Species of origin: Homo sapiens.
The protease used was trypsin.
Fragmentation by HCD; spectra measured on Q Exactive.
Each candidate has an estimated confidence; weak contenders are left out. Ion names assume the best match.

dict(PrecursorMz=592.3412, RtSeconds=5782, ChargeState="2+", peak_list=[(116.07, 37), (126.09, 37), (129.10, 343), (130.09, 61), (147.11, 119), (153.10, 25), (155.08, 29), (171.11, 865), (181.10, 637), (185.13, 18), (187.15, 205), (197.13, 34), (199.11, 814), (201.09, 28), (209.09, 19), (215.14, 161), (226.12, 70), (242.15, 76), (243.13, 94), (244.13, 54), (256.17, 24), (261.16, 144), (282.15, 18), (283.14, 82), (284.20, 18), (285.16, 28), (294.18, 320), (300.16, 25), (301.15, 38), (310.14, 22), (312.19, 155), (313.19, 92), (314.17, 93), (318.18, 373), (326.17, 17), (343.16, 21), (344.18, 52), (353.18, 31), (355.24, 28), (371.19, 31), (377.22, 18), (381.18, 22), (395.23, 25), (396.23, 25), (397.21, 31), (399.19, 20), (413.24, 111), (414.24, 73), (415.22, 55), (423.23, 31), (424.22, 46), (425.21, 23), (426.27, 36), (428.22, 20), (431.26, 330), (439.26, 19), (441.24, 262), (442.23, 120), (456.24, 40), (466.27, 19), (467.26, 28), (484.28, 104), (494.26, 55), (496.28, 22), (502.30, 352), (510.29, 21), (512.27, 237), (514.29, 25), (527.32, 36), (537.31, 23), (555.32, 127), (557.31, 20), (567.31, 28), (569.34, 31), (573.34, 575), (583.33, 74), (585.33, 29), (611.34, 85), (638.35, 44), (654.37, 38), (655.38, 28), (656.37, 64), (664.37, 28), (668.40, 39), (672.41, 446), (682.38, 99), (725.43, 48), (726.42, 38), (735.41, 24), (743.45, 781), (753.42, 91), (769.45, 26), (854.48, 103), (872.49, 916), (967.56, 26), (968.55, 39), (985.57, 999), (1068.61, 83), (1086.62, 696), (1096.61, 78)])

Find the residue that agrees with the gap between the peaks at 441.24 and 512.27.
They sit 71.03 apart, and that matches alanine (A) (residue mass 71.04).

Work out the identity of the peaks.
y1 +K 147.11, y2 +N 261.16, y3 +G 318.18, y4 +L 431.26, y5 +A 502.30, y6 +A 573.34, y7 +V 672.41, y8 +A 743.45, y9 +E 872.49, y10 +L 985.57, y11 +T 1086.62, b2 +PT 199.11, b3 +L 312.19, b4 +E 441.24, b5 +A 512.27, b6 +V 611.34, b7 +A 682.38, b8 +A 753.42, y1-H2O 129.10, y1-NH3 130.09, y2-NH3 244.13, y3-NH3 301.15, y4-NH3 414.24, y7-NH3 655.38, y8-NH3 726.42, y9-H2O 854.48, y10-H2O 967.56, y10-NH3 968.55, y10-H2O 2+ 484.28, y11-H2O 1068.61, b2-H2O 181.10, b3-H2O 294.18, b4-H2O 423.23, b5-H2O 494.26, b7-H2O 664.37, b8-H2O 735.41, a2 171.11, a3 284.20, a4 413.24, precursor-H2O 2+ 583.33, int AL 185.13, int TL-CO 187.15, int TL-H2O 197.13, int EA 201.09, int TL 215.14, int AVA 242.15, int LE 243.13, int AAL 256.17, int LGN 285.16, int EAV 300.16, int AVAA 313.19, int LEA 314.17, int TLE-H2O 326.17, int TLE 344.18, int VAAL 355.24, int EAVA 371.19, int TLEA 415.22

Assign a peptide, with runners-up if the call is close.
PTLEAVAALGNK
Probability correct: 0.99
Runners-up: nothing close